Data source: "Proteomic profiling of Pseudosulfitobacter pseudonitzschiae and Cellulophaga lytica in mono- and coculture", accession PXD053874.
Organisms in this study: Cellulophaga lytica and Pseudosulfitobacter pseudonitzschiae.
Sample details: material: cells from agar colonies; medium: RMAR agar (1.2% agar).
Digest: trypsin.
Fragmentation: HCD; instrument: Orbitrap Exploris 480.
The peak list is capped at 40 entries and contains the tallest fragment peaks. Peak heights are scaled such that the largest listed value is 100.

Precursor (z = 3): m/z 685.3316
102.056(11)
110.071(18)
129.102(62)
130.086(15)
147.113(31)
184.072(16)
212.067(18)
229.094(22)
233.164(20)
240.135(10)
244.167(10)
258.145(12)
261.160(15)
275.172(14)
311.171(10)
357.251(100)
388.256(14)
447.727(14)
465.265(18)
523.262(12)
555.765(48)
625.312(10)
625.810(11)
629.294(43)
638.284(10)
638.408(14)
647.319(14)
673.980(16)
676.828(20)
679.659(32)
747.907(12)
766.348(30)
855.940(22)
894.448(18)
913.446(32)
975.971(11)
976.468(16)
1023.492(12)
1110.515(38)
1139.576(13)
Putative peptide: NNDSEKVQEENEHLIQK
Match confidence: confident, 99%
Modifications: none
Calculated monoisotopic mass: 2052.9712 Da
Mass error: +0.8 ppm
Explained intensity: 44%
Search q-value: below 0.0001
From protein: Sigma54 specific transcriptional regulator, Fis family (Celly_0765, F0RCC0)
Position in protein: 310-326
Neutral mass: 2052.973 Da
Ion assignments:
y1 147.113
y2 275.172
y3 388.256
y5 638.408
y9 1139.576
y12^2+ 747.907
y14^2+ 855.940
y15^2+ 913.446
y16^3+ 647.319
b2 229.094
y1-H2O 129.102
y1-NH3 130.086
y2-NH3 258.145
y10-H2O^2+ 625.312
y10-NH3^2+ 625.810
b2-NH3 212.067
precursor-NH3^3+ 679.659
E immonium 102.056
H immonium 110.071
Likely interfering peptide: IFSEKQDNAYR, 2+, precursor 685.84. Ions: b2 261.160, y4 523.262, y6 766.348, y7 894.448, y8 1023.492, y9 1110.515